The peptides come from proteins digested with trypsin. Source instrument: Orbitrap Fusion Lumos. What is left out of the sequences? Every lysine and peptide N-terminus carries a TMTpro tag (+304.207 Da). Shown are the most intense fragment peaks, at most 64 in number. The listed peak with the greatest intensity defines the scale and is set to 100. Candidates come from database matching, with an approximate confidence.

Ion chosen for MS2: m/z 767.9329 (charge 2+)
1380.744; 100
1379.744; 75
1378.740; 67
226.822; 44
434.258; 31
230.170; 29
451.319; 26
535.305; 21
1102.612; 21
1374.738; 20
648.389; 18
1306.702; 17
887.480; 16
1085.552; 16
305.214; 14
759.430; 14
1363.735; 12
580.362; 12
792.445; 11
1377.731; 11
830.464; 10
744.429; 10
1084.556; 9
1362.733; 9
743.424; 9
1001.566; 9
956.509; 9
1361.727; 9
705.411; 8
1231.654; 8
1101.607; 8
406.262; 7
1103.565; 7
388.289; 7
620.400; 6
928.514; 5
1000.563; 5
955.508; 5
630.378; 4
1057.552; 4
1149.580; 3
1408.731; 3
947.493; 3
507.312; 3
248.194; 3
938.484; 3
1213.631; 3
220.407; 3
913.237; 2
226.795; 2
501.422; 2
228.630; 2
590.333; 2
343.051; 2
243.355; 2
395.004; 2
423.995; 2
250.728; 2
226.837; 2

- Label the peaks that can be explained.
  m/z 305.21: intact tag
m/z 406.26: a1
m/z 434.26: b1
m/z 451.32: y1
m/z 507.31: a2
m/z 535.31: b2
m/z 580.36: y2
m/z 620.40: a3
m/z 630.38: b3-H2O
m/z 648.39: b3
m/z 705.41: b4
m/z 743.42: y3
m/z 792.45: b5
m/z 830.46: y4
m/z 887.48: y5
m/z 955.51: b6
m/z 1000.56: y6
m/z 1084.56: b7
m/z 1101.61: y7

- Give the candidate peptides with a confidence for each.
  ETLGSYEK - very strong